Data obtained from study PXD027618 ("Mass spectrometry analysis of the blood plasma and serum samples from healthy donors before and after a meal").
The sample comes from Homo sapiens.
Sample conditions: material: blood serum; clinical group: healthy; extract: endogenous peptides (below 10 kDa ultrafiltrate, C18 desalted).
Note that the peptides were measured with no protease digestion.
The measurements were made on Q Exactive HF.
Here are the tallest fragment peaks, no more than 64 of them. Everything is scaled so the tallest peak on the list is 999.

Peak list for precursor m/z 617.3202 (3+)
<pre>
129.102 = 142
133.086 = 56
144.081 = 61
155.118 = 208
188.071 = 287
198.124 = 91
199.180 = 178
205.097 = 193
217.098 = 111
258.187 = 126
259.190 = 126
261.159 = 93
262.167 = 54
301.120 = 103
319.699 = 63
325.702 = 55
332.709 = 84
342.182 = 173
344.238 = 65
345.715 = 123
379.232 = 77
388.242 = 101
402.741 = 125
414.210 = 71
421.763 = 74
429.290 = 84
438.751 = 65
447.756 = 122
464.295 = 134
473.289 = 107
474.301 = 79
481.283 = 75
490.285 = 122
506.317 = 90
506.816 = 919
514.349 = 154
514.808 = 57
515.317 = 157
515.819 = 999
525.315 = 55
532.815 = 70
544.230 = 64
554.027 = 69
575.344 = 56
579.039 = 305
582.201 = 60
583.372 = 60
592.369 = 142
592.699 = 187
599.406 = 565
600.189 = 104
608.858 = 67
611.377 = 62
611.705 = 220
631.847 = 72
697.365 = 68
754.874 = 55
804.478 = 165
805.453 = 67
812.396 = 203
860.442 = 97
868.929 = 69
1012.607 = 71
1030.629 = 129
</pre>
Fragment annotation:
199.180: a2
402.741: y7²⁺
631.847: y11²⁺
697.365: y12²⁺
754.874: y13²⁺
804.478: y7
812.396: y14²⁺
868.929: y15²⁺
Assignment: LLDDMTKNDPFKARVS, 0.90
Modifications: none; Chemical formula: C80H132N22O26S; Theoretical neutral mass: 1848.9404 Da; Share of listed intensity explained: 10%; Bond coverage: 6 of 15; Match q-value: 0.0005; Protein match: Zyxin (ZYX, Q15942); Position in protein: 154-169; Observed mass: 1848.939 Da